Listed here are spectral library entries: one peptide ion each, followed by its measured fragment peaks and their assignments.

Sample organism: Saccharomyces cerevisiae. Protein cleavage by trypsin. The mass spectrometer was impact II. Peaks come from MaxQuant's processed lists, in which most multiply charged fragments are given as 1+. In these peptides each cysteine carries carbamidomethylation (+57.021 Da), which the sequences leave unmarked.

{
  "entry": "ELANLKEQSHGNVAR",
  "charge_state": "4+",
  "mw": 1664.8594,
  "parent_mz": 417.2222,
  "mz": [215.141,225.124,226.121,240.133,244.148,268.129,304.112,332.901,335.153,336.148,339.205,341.169,345.226,350.918,351.930,358.817,365.187,370.696,386.210,387.182,396.174,410.176,443.240,452.734,459.267,469.252,469.915,474.257,476.258,479.239,516.289,525.237,554.782,603.267,619.834,624.829,653.343,653.359,706.402,726.370,740.384,761.426,851.422,868.440,879.435,880.484,934.477,979.469,997.474,997.486,1016.538,1032.467,1088.188,1125.581,1135.563,1220.648,1305.524,1336.679,1351.708,1376.760,1408.557,1423.751,1464.726,1480.869],
  "intensity": [179,138,151,87,79,86,90,87,114,118,115,253,234,86,100,81,130,260,100,83,101,141,93,86,105,98,115,82,127,100,815,105,210,97,385,208,284,408,147,125,227,218,329,265,131,84,109,616,320,388,95,101,107,999,81,103,151,196,177,104,112,108,97,89],
  "ion": ["a(2)","b(2)-H2O","","","","","","","","","","","y(3)","","","","","y(7)^2+","","","","QSHG internal","","","y(4)","","","","","","y(5)","","y(10)-NH3^2+","","y(11)^2+","","y(6)","","","","y(7)","","y(8)-NH3","y(8)","","","","y(9)-H2O","","y(9)","","","","y(10)","","y(11)-H2O","","","","","","y(13)","",""]
}
Probability: 99%